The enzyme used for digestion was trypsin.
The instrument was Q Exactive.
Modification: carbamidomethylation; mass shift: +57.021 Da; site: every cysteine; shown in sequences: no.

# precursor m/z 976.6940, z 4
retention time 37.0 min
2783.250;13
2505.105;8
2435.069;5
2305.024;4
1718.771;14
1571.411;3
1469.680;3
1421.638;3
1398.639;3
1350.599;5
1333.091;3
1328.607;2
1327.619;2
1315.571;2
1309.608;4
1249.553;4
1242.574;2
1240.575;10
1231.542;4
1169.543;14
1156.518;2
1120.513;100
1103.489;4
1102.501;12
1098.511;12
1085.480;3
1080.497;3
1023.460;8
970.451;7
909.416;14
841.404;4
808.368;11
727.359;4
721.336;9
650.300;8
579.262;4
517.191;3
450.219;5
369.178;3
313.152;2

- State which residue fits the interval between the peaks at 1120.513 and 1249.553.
  Here the gap is 129.040, a match for glutamate (E) with its residue mass of 129.043.

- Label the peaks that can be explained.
  450.219 → y(4)
579.262 → y(5) +E
650.300 → y(6) +A
721.336 → y(7) +A
808.368 → y(8) +S
909.416 → y(9) +T
1023.460 → y(10) +N
1120.513 → y(11) +P
1249.553 → y(12) +E
1350.599 → y(13) +T
1421.638 → y(14) +A
1718.771 → y(17) +PAE
2435.069 → y(23)
517.191 → b(6)
841.404 → b(9) +KPV
970.451 → b(10) +E
1098.511 → b(11) +Q
1169.543 → b(12) +A
1240.575 → b(13) +A
1327.619 → b(14) +S
1398.639 → b(15) +A
1469.680 → b(16) +A
1085.480 → b(33)^3+
1102.501 → y(11)-H2O
1103.489 → y(11)-NH3
1231.542 → y(12)-H2O
1080.497 → b(11)-H2O
1309.608 → b(14)-H2O
313.152 → PNT internal
369.178 → PAEA internal

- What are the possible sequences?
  {"GDASGEKPVEQAASAAENSEEKPAEATEPNTSAAESSEK": "99%"}